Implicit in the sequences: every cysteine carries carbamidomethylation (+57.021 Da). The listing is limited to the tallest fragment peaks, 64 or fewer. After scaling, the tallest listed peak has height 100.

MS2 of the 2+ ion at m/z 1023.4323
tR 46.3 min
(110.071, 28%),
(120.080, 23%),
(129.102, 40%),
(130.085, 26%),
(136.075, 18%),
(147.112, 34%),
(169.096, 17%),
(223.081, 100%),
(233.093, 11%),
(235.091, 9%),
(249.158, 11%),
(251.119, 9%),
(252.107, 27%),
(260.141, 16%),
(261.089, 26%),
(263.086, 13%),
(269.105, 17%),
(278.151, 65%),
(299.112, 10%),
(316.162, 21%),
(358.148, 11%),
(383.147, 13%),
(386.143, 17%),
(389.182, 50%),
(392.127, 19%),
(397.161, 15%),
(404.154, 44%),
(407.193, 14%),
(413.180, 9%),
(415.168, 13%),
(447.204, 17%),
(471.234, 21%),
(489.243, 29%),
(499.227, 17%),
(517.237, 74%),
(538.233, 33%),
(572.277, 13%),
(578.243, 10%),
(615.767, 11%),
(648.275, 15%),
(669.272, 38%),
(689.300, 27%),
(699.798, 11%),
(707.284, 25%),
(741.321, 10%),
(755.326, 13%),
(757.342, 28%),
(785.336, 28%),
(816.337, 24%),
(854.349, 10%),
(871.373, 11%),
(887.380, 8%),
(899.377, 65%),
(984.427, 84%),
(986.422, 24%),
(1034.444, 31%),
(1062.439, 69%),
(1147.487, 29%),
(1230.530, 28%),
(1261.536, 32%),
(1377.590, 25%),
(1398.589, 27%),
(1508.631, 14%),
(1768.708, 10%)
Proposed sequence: SH(+15.99)YLMHNYPAFMMEMK
Confidence in the match: 99%
Modifications: oxidation on H2 | Theoretical neutral mass: 2044.8668 Da | Mass error: -8.2 ppm | Source protein: Retrotransposon-derived protein PEG10 (PEG10, Q86TG7) | Residues whose order the peaks leave open: S1-Y3
Peaks accounted for:
147.112,y1 +K
278.151,y2 +M
407.193,y3 +E
538.233,y4 +M
669.272,y5 +M
816.337,y6 +F
887.380,y7 +A
984.427,y8 +P
1147.487,y9 +Y
1261.536,y10 +N
1398.589,y11 +H
699.798,y11^2
404.154,b3 +SH(+15.99)Y
517.237,b4 +L
648.275,b5 +M
785.336,b6 +H
899.377,b7 +N
1062.439,b8 +Y
1230.530,b10 +PA
615.767,b10^2
1377.590,b11 +F
689.300,b11^2
1508.631,b12 +M
1768.708,b14 +ME
129.102,y1-H2O
130.085,y1-NH3
260.141,y2-H2O
389.182,y3-H2O
223.081,b2-H2O
386.143,b3-H2O
499.227,b4-H2O
489.243,a4
757.342,a6
1034.444,a8
169.096,PA internal
233.093,ME-CO internal
235.091,MM-CO internal
252.107,HN internal
261.089,ME internal
263.086,MM internal
269.105,MH internal
316.162,PAF internal
383.147,MHN internal
392.127,MME internal
415.168,HNY internal
447.204,PAFM internal
578.243,PAFMM internal
707.284,PAFMME internal
110.071,Imm-H
120.080,Imm-F
136.075,Imm-Y

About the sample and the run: The sample was prepared from Homo sapiens. The peptides result from digestion with trypsin. Fragmentation | HCD.